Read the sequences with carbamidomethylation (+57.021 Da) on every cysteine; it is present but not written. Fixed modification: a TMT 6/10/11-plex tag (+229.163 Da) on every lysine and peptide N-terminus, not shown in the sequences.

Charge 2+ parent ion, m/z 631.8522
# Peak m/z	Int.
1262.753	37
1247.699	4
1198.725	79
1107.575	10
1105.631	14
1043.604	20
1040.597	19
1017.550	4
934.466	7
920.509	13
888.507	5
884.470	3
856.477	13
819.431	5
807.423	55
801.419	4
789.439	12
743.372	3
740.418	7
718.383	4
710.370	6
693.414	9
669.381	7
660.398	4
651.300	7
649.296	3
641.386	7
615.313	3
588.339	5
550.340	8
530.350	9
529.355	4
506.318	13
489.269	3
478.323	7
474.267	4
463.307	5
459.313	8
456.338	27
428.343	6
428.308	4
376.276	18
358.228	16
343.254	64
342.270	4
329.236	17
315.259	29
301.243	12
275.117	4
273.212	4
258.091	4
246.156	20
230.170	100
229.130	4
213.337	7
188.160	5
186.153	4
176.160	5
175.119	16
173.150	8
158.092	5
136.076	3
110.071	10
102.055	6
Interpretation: VVTMEVEAR [strong, 90%]
Formula: C51[13C]4H96N13[15N]O17S
Theoretical neutral mass: 1261.6903 Da
Error: -0.4 ppm
Intensity explained: 27%
Backbone bonds with an ion: 8 of 8
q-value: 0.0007
Protein match: Copine-1 (CPNE1, Q99829)
Residues: 139-147
Species: Homo sapiens
Observed mass: 1261.690 Da
Order not shown by the fragments: none
Peak annotations: {"whole tag": 230.170, "y2": 246.156, "b1": 329.236, "y1": 175.119, "b5": 789.439, "a1": 301.243, "y8": 934.466, "imm E": 102.055, "b6": 888.507, "y1-NH3": 158.092, "y4": 474.267, "b2": 428.308, "b3": 529.355, "b4": 660.398, "y2-NH3": 229.130, "b7": 1017.550}

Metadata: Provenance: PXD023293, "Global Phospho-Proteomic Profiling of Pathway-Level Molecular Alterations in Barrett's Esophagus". Sample organism: Homo sapiens. Experimental condition: material: esophageal biopsy; multiplexed: Barrett's esophagus, paired adjacent normal and non-Barrett's control biopsies. Protein digestion was performed with trypsin. Source instrument: Q Exactive HF-X. Fragment m/z values are singly charged equivalents where a charge could be assigned, and as recorded otherwise.